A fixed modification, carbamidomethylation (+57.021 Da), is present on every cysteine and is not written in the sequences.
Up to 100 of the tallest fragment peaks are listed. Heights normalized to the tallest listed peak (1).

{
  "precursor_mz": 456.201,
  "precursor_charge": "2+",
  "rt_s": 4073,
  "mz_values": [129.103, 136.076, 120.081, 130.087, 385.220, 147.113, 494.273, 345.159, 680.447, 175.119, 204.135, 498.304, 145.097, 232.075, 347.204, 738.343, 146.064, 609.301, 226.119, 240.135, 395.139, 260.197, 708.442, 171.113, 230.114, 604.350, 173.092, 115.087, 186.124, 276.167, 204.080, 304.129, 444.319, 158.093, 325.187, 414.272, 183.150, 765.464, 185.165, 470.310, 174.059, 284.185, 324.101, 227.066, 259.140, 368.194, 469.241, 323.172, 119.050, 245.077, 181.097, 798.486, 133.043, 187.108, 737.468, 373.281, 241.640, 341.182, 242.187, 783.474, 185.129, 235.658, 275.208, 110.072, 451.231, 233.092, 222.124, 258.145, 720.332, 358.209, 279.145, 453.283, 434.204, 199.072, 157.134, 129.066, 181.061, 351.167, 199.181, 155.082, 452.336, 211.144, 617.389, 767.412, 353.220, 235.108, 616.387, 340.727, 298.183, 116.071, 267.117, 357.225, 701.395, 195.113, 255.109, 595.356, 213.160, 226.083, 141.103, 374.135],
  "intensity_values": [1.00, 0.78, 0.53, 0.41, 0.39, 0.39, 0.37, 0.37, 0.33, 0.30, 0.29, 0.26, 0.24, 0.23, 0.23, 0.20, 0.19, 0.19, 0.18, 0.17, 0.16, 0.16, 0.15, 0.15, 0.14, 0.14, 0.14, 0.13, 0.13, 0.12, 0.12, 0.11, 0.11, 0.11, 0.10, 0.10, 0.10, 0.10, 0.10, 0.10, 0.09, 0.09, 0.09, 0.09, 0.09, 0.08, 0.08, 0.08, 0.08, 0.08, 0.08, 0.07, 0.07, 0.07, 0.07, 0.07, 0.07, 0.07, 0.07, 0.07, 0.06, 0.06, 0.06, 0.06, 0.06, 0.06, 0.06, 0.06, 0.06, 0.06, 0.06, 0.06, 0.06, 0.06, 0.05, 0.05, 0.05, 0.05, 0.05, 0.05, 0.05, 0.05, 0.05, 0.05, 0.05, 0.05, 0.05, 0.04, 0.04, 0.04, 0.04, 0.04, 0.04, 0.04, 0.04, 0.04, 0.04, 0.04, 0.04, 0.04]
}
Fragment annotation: y1 175.119; y2 276.167; y3 347.204; y4 494.273; y5 609.301; y6 738.343; b1 174.059; y1-17 158.093; y2-17 259.140; y6-18 720.332; a1 146.064; Imm-F 120.081
ID: [Acetyl]-MEDFATR
Probability: 99%
Modified residues: acetylation on the N-terminus | Chemical formula: C38H58N10O14S | Theoretical neutral mass: 910.3855 Da | Share of listed intensity explained: 19% | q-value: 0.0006 | Order taken from the database: none

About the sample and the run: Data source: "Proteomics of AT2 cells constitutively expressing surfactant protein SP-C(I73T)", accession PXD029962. The sample under study is from Mus musculus. The sample: strain: C57BL/6J; material: isolated lung alveolar type 2 cells; genotype: Sftpc I73T knock-in (I73T/CreERT). Cleavage enzyme: trypsin. Mass spectrometer: Q Exactive HF. Fragmentation method: HCD.